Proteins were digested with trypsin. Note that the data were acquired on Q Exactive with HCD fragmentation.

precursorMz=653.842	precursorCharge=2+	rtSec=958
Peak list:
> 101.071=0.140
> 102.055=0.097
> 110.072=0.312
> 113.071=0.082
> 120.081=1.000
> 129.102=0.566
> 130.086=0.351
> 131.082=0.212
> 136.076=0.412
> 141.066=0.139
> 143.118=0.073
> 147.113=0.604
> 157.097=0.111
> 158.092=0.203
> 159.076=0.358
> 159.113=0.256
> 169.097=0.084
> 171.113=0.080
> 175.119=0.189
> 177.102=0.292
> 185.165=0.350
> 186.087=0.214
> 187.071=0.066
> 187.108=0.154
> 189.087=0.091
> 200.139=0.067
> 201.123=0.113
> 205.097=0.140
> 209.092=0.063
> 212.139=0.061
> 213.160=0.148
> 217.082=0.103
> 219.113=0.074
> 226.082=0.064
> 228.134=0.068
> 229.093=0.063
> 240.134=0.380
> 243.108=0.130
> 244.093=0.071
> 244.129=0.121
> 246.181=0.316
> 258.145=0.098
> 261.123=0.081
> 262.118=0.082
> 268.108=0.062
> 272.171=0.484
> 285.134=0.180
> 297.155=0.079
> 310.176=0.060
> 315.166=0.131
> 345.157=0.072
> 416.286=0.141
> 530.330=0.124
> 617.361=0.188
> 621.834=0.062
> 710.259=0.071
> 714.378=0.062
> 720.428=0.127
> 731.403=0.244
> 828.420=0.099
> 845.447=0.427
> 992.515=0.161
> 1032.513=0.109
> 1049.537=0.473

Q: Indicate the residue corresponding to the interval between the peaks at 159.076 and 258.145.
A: Observed difference: 99.069. Matching residue: valine (V). Residue mass: 99.068.

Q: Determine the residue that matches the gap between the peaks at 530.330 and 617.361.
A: The spacing of 87.031 matches serine (S), whose residue mass is 87.032.

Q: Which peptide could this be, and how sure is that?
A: ASVGFNNSNGIVK
Posterior probability: 99%

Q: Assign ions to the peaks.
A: 147.113 [y1], 246.181 [y2], 416.286 [y4], 530.330 [y5], 617.361 [y6], 731.403 [y7], 845.447 [y8], 992.515 [y9], 1049.537 [y10], 159.076 [b2], 258.145 [b3], 315.166 [b4], 129.102 [y1-H2O], 130.086 [y1-NH3], 714.378 [y7-NH3], 828.420 [y8-NH3], 1032.513 [y10-NH3], 141.066 [b2-H2O], 240.134 [b3-H2O], 297.155 [b4-H2O], 131.082 [a2], 143.118 [int(GI-CO)], 157.097 [int(VG)], 159.113 [int(SV-CO)], 169.097 [int(SV-H2O)], 171.113 [int(GI)], 177.102 [int(GF-CO)], 185.165 [int(IV-CO)], 187.108 [int(SV)], 205.097 [int(GF)], 213.160 [int(IV)], 229.093 [int(NN)], 244.129 [int(SVG)], 262.118 [int(FN)], 120.081 [imm(F)]

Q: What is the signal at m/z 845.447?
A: It is y8 at m/z 845.447: the last 8 residues (NNSNGIVK), charge 1+.